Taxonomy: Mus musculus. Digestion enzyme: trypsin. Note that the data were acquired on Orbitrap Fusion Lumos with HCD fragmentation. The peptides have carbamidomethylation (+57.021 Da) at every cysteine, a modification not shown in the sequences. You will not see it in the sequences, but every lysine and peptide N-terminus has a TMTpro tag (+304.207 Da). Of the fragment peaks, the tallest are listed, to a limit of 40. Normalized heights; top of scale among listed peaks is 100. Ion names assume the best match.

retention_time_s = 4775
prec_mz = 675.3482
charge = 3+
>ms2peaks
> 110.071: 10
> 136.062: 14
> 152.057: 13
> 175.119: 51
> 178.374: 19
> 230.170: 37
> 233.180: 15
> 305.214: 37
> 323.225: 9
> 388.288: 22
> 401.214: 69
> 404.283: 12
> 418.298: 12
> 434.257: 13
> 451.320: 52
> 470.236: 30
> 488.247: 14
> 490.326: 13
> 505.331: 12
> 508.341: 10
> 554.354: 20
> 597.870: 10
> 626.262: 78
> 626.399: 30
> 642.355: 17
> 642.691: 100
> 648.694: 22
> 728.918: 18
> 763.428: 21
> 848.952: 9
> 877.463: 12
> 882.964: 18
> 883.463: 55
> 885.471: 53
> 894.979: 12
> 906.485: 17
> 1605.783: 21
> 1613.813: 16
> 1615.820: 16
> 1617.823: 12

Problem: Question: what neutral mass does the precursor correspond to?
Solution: Multiplying (m/z − 1.00728) by 3 gives a neutral mass of 2023.023 Da.

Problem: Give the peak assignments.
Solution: 175.119: y1 | 401.214: y3 | 434.257: b1 | 490.326: b3 2+ | 554.354: b4 2+ | 597.870: b5 2+ | 728.918: b7 2+ | 470.236: y4-H3PO4 | 763.428: b8-H3PO4 2+ | 642.691: prec-H3PO4 3+ | 305.214: intact tag

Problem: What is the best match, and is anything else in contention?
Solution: EKLQSFDS[+79.9663]PER
How sure: 98%